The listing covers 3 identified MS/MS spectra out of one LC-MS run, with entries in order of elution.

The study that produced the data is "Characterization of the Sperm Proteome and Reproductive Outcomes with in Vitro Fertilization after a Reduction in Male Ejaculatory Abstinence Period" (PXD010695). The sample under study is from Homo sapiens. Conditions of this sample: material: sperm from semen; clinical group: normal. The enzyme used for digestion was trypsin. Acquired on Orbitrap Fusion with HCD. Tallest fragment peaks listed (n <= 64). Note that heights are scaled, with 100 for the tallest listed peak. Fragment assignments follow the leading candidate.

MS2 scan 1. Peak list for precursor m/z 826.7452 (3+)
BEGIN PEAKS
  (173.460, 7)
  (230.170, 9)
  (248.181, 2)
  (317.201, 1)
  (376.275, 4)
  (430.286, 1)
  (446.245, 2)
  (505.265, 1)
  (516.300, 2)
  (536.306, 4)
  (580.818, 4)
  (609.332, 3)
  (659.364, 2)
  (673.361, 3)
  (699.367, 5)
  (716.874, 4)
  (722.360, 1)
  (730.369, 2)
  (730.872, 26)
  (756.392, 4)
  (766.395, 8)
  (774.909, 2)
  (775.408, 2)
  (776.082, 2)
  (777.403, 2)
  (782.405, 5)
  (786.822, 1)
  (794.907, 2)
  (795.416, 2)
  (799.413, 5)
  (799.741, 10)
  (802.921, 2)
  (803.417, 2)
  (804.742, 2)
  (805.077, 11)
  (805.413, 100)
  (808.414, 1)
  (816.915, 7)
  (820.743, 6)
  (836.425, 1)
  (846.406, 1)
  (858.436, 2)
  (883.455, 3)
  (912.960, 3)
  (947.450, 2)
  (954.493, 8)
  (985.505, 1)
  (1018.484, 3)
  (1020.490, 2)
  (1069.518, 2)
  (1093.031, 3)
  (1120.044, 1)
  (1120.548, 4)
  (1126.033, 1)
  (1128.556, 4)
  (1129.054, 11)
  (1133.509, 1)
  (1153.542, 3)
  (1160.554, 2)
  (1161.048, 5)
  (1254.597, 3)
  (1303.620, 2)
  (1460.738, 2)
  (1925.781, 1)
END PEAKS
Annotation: y1 at 376.275, y2 at 536.306, y3 at 699.367, y4 at 846.406, y5 at 947.450, y6 at 1018.484, y7 at 1133.509, b1 at 317.201, b2 at 446.245, b5++ at 516.300, b6++ at 580.818, b7++ at 609.332, b8++ at 673.361, b9 at 1460.738, b9++ at 730.872, b10++ at 766.395, b11++ at 816.915, y4-CH4SO at 782.405, y5-CH4SO at 883.455, y6-CH4SO at 954.493, y7-CH4SO at 1069.518, y9-CH4SO at 1254.597, b9-NH3++ at 722.360, prec-CH4SO+++ at 805.413, prec-H2O+++ at 820.743, cleaved tag at 230.170
Candidate: (+229.16)-SENK(+229.16)NEGQDATM(+15.99)YC(+57.02)K(+229.16)
P(correct): 99%
Close rivals: none found
Precursor error: +0.1 ppm

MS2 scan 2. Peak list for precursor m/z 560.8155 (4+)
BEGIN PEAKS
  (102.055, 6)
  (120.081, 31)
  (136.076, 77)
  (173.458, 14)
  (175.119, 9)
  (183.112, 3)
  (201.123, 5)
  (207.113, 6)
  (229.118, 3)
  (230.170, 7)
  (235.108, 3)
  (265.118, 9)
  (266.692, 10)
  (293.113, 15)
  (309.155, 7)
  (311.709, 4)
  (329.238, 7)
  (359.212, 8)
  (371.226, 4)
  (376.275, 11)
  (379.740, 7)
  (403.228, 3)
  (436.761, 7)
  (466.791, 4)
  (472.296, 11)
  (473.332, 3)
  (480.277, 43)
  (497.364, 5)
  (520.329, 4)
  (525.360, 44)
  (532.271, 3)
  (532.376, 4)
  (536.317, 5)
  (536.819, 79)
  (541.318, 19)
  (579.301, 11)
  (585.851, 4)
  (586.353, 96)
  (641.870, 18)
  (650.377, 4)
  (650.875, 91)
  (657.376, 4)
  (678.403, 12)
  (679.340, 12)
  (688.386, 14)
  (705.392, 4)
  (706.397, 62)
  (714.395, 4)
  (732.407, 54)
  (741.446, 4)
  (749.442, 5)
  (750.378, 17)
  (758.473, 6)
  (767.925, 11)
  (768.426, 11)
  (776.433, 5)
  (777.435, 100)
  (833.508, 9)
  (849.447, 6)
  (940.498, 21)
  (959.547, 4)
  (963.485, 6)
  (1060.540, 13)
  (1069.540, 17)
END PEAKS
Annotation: y1 at 175.119, y2 at 532.376, y2++ at 266.692, y4 at 758.473, y4++ at 379.740, y5++ at 436.761, y6 at 959.547, y6++ at 480.277, y7++ at 536.819, y8++ at 586.353, y9++ at 650.875, y10++ at 732.407, y11++ at 767.925, b1 at 359.212, b2 at 472.296, b4 at 706.397, b5 at 777.435, b6 at 940.498, b7 at 1069.540, y4-NH3 at 741.446, y4-NH3++ at 371.226, y9-H2O++ at 641.870, b3-H2O at 541.318, b4-H2O at 688.386, a4 at 678.403, a5 at 749.442, IS-H2O internal at 183.112, IS internal at 201.123, SF-CO internal at 207.113, EV internal at 229.118, SF internal at 235.108, YE-CO internal at 265.118, YE internal at 293.113, Imm-E at 102.055, Imm-F at 120.081, Imm-Y at 136.076, cleaved tag at 230.170, y11++ isotope at 768.426
Candidate: (+229.16)-EISFAYEVLSNPEK(+229.16)R
P(correct): 99%
Close rivals: none found
Precursor error: +3.3 ppm

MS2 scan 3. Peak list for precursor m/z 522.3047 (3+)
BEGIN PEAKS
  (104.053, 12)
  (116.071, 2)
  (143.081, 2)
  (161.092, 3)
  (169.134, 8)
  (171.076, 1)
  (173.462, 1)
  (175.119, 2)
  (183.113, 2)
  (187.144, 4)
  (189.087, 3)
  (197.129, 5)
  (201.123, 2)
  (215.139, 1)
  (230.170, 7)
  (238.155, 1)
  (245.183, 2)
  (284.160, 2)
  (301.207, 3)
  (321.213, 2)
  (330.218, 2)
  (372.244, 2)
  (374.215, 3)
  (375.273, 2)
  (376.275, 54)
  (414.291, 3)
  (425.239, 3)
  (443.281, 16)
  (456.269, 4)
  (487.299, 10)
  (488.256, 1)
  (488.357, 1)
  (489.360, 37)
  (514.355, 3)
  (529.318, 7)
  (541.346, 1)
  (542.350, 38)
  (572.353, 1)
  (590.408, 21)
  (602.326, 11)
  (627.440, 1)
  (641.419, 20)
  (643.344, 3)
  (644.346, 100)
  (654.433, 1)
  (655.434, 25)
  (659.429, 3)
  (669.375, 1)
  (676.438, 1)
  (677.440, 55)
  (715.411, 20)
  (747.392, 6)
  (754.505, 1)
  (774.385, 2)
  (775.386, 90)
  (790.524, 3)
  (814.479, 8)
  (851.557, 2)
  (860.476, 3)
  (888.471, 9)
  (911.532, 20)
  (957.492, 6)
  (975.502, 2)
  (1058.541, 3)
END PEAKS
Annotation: y1 at 376.275, y2 at 489.360, y2++ at 245.183, y3 at 590.408, y4 at 677.440, y5 at 790.524, b1 at 301.207, b2 at 414.291, b3 at 529.318, b4 at 644.346, b5 at 775.386, b6 at 888.471, b7 at 975.502, y4-H2O at 659.429, y4-H2O++ at 330.218, b7-H2O at 957.492, b8-H2O at 1058.541, a5 at 747.392, a6 at 860.476, ST-CO internal at 161.092, ST-H2O internal at 171.076, IS-H2O internal at 183.113, TL-CO internal at 187.144, ST internal at 189.087, TL-H2O internal at 197.129, IS internal at 201.123, TL internal at 215.139, Imm-M at 104.053, cleaved tag at 230.170
Candidate: (+229.16)-ALDDMISTLK(+229.16)
P(correct): 99%
Close rivals: none found
Precursor error: -1.6 ppm
Probable co-eluting peptide: (+229.16)-AAAVLPVLDLAQR [z=3] - y1 at 175.119, b2 at 372.244, y3 at 374.215, b3 at 443.281, y4 at 487.299, b4 at 542.350, y5 at 602.326, b5 at 655.434, y6 at 715.411, y7 at 814.479, b7 at 851.557, y8 at 911.532